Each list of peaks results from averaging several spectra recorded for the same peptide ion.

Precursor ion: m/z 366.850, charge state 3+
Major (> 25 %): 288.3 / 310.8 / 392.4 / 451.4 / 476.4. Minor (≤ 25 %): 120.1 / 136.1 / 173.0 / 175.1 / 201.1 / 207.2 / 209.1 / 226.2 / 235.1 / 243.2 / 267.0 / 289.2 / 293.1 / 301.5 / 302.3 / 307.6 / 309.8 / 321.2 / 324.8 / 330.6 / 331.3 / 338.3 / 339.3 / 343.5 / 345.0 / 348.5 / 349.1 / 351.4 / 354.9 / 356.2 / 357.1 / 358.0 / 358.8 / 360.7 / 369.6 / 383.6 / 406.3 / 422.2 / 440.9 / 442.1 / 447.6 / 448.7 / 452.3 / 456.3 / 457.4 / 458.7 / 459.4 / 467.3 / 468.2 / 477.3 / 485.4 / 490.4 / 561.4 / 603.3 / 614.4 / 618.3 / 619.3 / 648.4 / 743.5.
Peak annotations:
y1: 175.1
y2: 288.3
y3: 451.4
y4: 614.4
y5: 743.5
y6(2+): 440.9
y7(2+): 476.4
b3: 356.2
b4: 485.4
b5: 648.4
b6(2+): 406.3
b3-18: 338.3
b4-18 or y7-18(2+): 467.3
Imm-F: 120.1
Imm-Y: 136.1
y3 isotope: 452.3
Candidate: FAHEYYIR [0.99]
Elemental formula: C53H71N13O13 | Calculated mass: 1097.5294 Da | Explained intensity: 44% | Bonds covered: 7 of 7 | Organism: Schizosaccharomyces pombe | Order taken from the database: none

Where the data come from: Taxon: Schizosaccharomyces pombe. Fragmentation | CID. Expect fragment mass errors of up to 0.5 m/z.